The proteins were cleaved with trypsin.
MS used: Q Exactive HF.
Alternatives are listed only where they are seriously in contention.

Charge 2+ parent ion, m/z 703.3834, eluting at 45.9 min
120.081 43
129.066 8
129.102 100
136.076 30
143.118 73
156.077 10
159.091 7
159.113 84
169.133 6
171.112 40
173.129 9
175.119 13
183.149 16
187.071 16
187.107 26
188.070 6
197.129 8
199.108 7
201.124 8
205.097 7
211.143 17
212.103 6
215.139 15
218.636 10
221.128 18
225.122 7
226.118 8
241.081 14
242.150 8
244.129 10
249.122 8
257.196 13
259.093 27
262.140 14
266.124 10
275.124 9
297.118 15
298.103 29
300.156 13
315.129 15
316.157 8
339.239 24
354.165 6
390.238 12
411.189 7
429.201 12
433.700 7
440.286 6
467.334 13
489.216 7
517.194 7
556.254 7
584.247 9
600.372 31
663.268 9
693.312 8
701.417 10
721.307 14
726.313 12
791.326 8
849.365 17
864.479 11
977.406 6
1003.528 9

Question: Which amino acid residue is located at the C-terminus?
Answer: D, aspartate.

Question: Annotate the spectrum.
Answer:
143.118: a2
171.112: b2
600.372: y5
136.076: immonium Y
339.239: internal PLK
262.140: y2
300.156: b3
467.334: internal PLKK
429.201: b4
390.238: y3
864.479: y7
701.417: y6
244.129: y2-H2O
411.189: b4-H2O
440.286: internal TPLK

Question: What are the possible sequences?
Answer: GIEEIYTPLKKD
Probability correct: 99%
Also possible: n/a

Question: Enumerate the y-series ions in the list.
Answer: y2, y3, y5, y6 and y7.

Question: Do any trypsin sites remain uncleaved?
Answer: After K10 and K11; 2 in total.

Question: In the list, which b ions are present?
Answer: b2, b3 and b4.